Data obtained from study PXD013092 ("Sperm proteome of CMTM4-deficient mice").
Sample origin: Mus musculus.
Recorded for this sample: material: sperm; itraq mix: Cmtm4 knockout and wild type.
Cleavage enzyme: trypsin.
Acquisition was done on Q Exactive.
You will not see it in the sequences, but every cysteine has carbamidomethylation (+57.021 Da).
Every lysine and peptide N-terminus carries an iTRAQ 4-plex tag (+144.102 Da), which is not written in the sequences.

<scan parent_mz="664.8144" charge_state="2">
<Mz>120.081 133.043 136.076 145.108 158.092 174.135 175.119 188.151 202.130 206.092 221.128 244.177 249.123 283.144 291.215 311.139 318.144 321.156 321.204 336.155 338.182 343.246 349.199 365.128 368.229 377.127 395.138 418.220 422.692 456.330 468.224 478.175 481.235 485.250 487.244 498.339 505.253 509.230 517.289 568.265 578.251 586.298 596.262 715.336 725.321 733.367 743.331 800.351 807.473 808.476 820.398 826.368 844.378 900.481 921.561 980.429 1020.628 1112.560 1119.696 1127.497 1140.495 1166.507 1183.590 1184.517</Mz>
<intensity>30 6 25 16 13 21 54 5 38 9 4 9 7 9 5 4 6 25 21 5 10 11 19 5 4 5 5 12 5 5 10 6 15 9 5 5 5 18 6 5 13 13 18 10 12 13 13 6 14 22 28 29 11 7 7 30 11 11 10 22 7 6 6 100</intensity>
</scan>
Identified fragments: 120.081 -> immonium F; 133.043 -> immonium C(cam); 136.076 -> immonium Y; 145.108 -> cleaved tag; 158.092 -> y1-NH3; 174.135 -> a1; 175.119 -> y1; 202.130 -> b1; 221.128 -> int. FT-CO; 249.123 -> int. FT; 283.144 -> int. FY-CO; 311.139 -> int. FY; 318.144 -> int. SFT-H2O; 321.156 -> y2-NH3; 321.204 -> a2; 336.155 -> int. SFT; 338.182 -> y2; 349.199 -> b2; 377.127 -> int. FCS-H2O; 395.138 -> int. FCS; 468.224 -> y3-NH3; 481.235 -> a3; 485.250 -> y3; 509.230 -> b3; 568.265 -> a4; 578.251 -> b4-H2O; 586.298 -> y4; 596.262 -> b4; 715.336 -> a5; 725.321 -> b5-H2O; 733.367 -> y5; 743.331 -> b5; 820.398 -> y6; 826.368 -> b6-H2O; 844.378 -> b6; 980.429 -> y7; 1127.497 -> y8
Best candidate: GFCSFTFYR (0.99)
Calculated monoisotopic mass: 1327.6141 Da | Error: +0.1 ppm | Share of listed intensity explained: 66% | Backbone bonds with an ion: 8 of 8 | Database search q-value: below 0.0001 | Species: Mus musculus | Measured neutral mass: 1327.614 Da | Residues whose order the peaks leave open: none